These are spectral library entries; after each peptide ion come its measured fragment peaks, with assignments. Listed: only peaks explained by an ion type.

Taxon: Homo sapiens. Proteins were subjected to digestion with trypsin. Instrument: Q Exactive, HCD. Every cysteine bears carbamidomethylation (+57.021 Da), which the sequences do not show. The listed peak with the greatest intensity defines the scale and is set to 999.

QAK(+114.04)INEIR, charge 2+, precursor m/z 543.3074
534.303 999 prec-H2O^2; 288.204 859 y2
531.290 813 y4; 644.375 699 y5
175.119 400 y1; 886.510 212 y6
425.215 203 b3-NH3; 417.246 180 y3
172.108 117 a2; 182.093 111 b2-H2O
158.093 81 y1-NH3; 183.077 80 b2-NH3
780.401 77 b6-H2O; 957.547 71 y7
102.056 71 Imm-E; 442.241 68 b3
443.759 66 y6^2; 200.103 66 b2
424.230 57 b3-H2O; 537.315 54 b4-H2O
514.266 39 y4-NH3; 101.072 35 a1
Confidence in the match: 0.99

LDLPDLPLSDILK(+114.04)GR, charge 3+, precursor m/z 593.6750
175.119 999 y1; 229.119 861 b2
587.365 801 y4; 1112.646 696 y9
326.172 638 int DLP; 201.124 624 a2
474.280 550 y3; 902.509 468 y7
232.141 388 y2; 700.449 344 y5
556.826 308 y9^2; 815.478 251 y6
298.176 181 int PLS; 211.108 176 b2-H2O
1015.591 153 y8; 342.203 144 b3
554.284 137 b5; 324.192 129 b3-H2O
667.369 124 b6; 439.256 111 b4
158.093 108 y1-NH3; 413.202 100 int PLSD
Confidence in the match: 0.99

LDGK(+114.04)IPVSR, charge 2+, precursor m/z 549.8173
458.273 999 y4; 571.358 348 y5
528.279 117 b4; 870.519 116 y7
175.119 113 y1; 201.124 111 a2
229.119 109 b2; 985.544 76 y8
415.194 71 int DGK(+114.04); 300.167 62 int GK(+114.04)
413.252 57 int GK(+114.04)I; 262.152 55 y2
510.269 50 b4-H2O; 356.229 34 int K(+114.04)I
441.247 33 y4-NH3; 813.493 32 y6
641.362 32 b5; 158.093 30 y1-NH3
361.220 29 y3; 286.141 24 b3
623.354 23 b5-H2O; 440.262 23 y4-H2O
613.369 21 a5; 435.762 21 y7^2
187.108 21 int VS; 159.113 20 int VS-CO
197.129 18 int PV; 169.134 18 int PV-CO
272.173 16 int GK(+114.04)-CO
Confidence in the match: 0.99

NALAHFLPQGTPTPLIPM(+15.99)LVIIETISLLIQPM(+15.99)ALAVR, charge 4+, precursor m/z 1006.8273
773.436 999 y7; 767.422 861 b7
709.438 655 y7-CH4SO; 1014.579 573 y9
901.495 552 y8; 457.249 409 int PM(+15.99)LV
211.144 361 int LP; 358.180 343 int IPM(+15.99)
950.583 341 y9-CH4SO; 570.334 321 int PM(+15.99)LVI
245.096 315 int PM(+15.99); 654.337 314 b6
522.330 306 int PTPLI; 837.497 304 y8-CH4SO
1150.604 277 b11; 1127.664 265 y10
409.246 235 int PTPL; 1132.593 219 b11-H2O
345.225 218 y3; 175.119 203 y1
183.150 191 int LP-CO; 683.419 186 int PM(+15.99)LVII
387.221 186 y7^2; 226.119 184 int PQ
199.108 183 int TP; 324.229 176 int PLI
1063.667 160 y10-CH4SO; 171.113 152 int AV
1327.780 144 y12; 507.269 131 b5
827.462 126 b16-H2O^2; 227.176 124 int LI
575.805 121 b11^2; 384.189 117 int PQGT
1671.933 110 b16; 1348.705 107 b13
770.920 105 b15-H2O^2; 992.534 104 b9
181.097 104 int TP-H2O; 525.281 102 b10^2
199.181 99 int LI-CO; 274.188 99 y2
1263.781 85 y12-CH4SO; 529.346 80 y5
1049.552 80 b10; 299.172 76 b3
739.428 76 a7; 665.850 72 b13-H2O^2
110.072 72 Imm-H; 186.088 71 b2
458.309 71 y4; 283.141 69 int PQG
626.342 67 a6; 779.925 67 b15^2
1240.750 67 y11; 750.396 65 b7-NH3
158.093 64 a2; 278.150 63 int PTP-H2O
316.133 57 int PM(+15.99)A; 674.856 56 b13^2
242.150 55 int IQ; 566.800 55 b11-H2O^2
884.470 54 y8-NH3; 314.208 52 int ISL
201.124 52 int IS; 1176.754 50 y11-CH4SO
296.161 49 int PTP; 582.290 49 int PQGTPT
Confidence in the match: 0.99

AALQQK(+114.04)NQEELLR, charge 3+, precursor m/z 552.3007
115.087 999 a2; 175.119 896 y1
102.056 812 Imm-E; 530.330 799 y4
143.082 734 b2; 659.374 663 y5
401.287 562 y3; 901.478 531 y7
288.204 496 y2; 691.363 475 y10-H2O^2
101.072 468 Imm-Q; 787.433 302 y6
256.166 289 b3; 627.333 270 y9-H2O^2
770.410 193 y6-NH3; 271.176 162 y2-NH3
Confidence in the match: 0.99